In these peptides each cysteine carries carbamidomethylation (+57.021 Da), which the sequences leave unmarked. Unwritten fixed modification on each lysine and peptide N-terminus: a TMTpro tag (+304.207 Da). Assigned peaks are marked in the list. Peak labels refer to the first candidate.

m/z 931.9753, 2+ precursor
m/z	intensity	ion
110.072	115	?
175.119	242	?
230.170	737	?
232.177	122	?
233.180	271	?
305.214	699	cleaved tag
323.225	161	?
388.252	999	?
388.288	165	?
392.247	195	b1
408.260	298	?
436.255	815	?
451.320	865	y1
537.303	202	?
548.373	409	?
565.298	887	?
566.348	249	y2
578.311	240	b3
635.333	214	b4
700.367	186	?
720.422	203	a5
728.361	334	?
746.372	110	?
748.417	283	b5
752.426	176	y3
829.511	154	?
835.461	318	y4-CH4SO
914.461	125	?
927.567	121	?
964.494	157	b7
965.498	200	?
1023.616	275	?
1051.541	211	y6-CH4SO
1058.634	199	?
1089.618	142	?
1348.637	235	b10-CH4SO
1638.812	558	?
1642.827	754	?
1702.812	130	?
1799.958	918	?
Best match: SGEGISEM[Oxidation]WDK
Conf.: near certain, 99%
PTMs: oxidation on M8 | Molecular formula: C68[13C]14H129N15[15N]4O27S | Protein: Methylmalonic aciduria type A protein, mitochondrial (MMAA, Q8IVH4) | Position in protein: 331-341 | Species: Homo sapiens | Measured neutral mass: 1861.936 Da

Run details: The sample comes from Homo sapiens. Proteolysis was carried out with trypsin. Which instrument? Q Exactive HF-X. Fragments with a clear isotope pattern were recalculated as singly charged ions.